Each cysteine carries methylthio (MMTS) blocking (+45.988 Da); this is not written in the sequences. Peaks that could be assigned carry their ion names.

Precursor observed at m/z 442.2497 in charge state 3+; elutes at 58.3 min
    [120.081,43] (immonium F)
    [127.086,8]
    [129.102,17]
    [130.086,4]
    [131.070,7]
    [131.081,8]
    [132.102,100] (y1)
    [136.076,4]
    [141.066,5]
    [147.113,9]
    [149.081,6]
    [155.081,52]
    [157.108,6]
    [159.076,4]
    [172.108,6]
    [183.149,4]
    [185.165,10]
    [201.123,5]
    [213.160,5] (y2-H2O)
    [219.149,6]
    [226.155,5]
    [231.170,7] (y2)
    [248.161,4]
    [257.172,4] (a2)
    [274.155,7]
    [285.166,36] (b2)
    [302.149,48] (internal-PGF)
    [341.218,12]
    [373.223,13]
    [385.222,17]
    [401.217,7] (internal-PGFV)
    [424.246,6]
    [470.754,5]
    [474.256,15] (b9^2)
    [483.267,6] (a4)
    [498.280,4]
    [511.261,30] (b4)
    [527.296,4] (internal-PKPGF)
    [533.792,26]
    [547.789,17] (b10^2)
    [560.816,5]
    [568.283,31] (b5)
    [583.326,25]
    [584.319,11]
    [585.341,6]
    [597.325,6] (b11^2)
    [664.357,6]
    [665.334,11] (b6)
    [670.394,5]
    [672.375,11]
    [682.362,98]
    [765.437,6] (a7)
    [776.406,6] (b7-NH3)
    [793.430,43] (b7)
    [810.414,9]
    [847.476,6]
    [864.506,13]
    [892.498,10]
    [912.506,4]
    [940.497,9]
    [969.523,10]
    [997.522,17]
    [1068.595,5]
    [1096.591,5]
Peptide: RQPEGPKPGFVL
Probability: 0.99
Modified residues: none
Calculated monoisotopic mass: 1323.7299 Da
Share of listed intensity explained: 45%
Bond coverage: 8 of 11
Peptide ends: one end was not made by the enzyme
Stretches of unproven order: R1-Q2, P3-E4, P8-G9

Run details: The biological material was derived from Marchantia polymorpha. Proteins were cut into peptides with trypsin. The fragmentation method was HCD, and the measurements were made on Orbitrap Exploris 480.